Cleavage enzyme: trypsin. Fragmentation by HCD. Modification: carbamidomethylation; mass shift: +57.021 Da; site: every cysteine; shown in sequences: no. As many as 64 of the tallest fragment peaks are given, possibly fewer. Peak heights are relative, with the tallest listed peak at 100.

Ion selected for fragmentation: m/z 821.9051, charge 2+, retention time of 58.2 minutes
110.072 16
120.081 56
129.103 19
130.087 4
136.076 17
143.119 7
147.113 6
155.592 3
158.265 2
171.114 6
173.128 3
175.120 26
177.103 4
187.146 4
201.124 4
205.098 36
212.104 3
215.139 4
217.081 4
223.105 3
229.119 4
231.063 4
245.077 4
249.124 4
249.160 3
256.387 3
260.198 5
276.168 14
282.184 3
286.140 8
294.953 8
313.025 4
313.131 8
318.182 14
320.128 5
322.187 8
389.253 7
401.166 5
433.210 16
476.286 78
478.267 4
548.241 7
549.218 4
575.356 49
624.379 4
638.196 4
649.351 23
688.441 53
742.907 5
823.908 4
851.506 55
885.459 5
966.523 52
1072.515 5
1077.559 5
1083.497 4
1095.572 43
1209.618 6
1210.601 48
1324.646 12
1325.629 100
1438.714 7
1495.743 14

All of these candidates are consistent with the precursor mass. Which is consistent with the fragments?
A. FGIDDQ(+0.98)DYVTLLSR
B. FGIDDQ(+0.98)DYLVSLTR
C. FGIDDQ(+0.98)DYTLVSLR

Answer: B
Matches (b and y ions) = 13 for A, 17 for B and 13 for C.

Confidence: confident
Interpreted peaks: 120.08 [imm. F], 136.08 [imm. Y], 143.12 [internal GI-CO], 171.11 [internal GI], 173.13 [internal SL-CO], 175.12 [y1], 177.10 [a2], 187.15 [internal LT-CO], 201.12 [internal SL], 205.10 [b2], 215.14 [internal LT], 229.12 [internal ID], 231.06 [internal DD], 245.08 [internal DQ(+0.98)], 276.17 [y2], 286.14 [internal GID], 318.18 [b3], 389.25 [y3], 401.17 [internal GIDD], 433.21 [b4], 476.29 [y4], 548.24 [b5], 575.36 [y5], 688.44 [y6], 851.51 [y7], 966.52 [y8], 1077.56 [y9-H2O], 1095.57 [y9], 1210.60 [y10], 1325.63 [y11], 1438.71 [y12], 1495.74 [y13]